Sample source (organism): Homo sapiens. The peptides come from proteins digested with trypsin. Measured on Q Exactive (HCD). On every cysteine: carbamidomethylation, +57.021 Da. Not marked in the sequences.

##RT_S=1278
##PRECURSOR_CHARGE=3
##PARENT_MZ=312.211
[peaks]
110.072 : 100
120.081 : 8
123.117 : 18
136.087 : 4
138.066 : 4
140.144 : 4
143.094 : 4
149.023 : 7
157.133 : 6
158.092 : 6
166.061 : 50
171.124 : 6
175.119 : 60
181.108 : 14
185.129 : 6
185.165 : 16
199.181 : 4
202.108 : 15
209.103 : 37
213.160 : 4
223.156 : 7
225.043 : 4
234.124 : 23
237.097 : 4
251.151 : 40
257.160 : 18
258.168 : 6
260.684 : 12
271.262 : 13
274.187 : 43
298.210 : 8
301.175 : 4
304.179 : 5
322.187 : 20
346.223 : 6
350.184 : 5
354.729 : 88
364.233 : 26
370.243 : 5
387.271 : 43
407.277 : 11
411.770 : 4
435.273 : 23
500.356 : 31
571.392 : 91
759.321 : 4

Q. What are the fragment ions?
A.
| m/z | ion |
|---|---|
| 175.12 | y1 +R |
| 274.19 | y2 +V |
| 387.27 | y3 +L |
| 500.36 | y4 +I |
| 571.39 | y5 +A |
| 354.73 | y6++ +H |
| 364.23 | b3 +LIH |
| 435.27 | b4 +A |
| 158.09 | y1-NH3 |
| 257.16 | y2-NH3 |
| 370.24 | y3-NH3 |
| 346.22 | b3-H2O |
| 199.18 | a2 |
| 407.28 | a4 |
| 157.13 | int. AI-CO |
| 181.11 | int. HA-CO |
| 185.13 | int. AI |
| 185.17 | int. LV-CO |
| 209.10 | int. HA |
| 213.16 | int. LV |
| 223.16 | int. IH-CO |
| 251.15 | int. IH |
| 298.21 | int. AIL |
| 322.19 | int. IHA |
| 110.07 | H immonium |

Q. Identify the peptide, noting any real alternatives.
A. LIHAILVR
Est. probability: 99%